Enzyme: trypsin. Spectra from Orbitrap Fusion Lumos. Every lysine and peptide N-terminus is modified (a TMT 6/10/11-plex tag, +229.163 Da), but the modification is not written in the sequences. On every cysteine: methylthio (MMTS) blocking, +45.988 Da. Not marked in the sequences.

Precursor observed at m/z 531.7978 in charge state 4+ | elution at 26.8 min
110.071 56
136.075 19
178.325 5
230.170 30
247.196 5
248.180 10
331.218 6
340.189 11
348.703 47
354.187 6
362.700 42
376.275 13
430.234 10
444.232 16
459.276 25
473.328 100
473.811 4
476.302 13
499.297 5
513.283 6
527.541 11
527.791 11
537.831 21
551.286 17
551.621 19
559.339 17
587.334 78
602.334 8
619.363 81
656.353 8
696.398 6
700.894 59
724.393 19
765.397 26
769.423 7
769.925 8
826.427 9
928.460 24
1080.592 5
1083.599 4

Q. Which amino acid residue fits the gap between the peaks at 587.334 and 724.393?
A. A residue mass of 137.059, that of histidine (H), matches the observed gap of 137.059.

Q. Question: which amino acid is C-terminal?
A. That is lysine (K).

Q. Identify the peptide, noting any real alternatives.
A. TQQHYYEKDPK
Estimated confidence: 0.99

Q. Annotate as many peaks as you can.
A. imm(H) 110.07, imm(Y) 136.08, intact tag 230.17, b1 331.22, b4-NH3^2 354.19, b4^2 362.70, y1 376.28, b5^2 444.23, b2 459.28, y2 473.33, y8^3 513.28, p-NH3^4 527.54, p-NH3^4+i 527.79, y5^2 537.83, b9^3 551.29, b9^3+i 551.62, a3 559.34, b3 587.33, int(EKD) 602.33, y6^2 619.36, a4 696.40, y7^2 700.89, b4 724.39, int(YEKD) 765.40, y8^2 769.42, y8^2+i 769.93, b9^2 826.43

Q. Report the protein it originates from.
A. Glycogen phosphorylase, muscle form (Pygm, Q9WUB3), residues 71 to 81; the same sequence is also encoded elsewhere (other genes: 1).

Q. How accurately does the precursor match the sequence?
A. The calculated value is m/z 531.7978, and the resulting error is 0.0 ppm.

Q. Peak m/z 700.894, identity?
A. m/z 700.894 is assigned as y7^2, that is, the last 7 residues (YYEKDPK), charge 2+.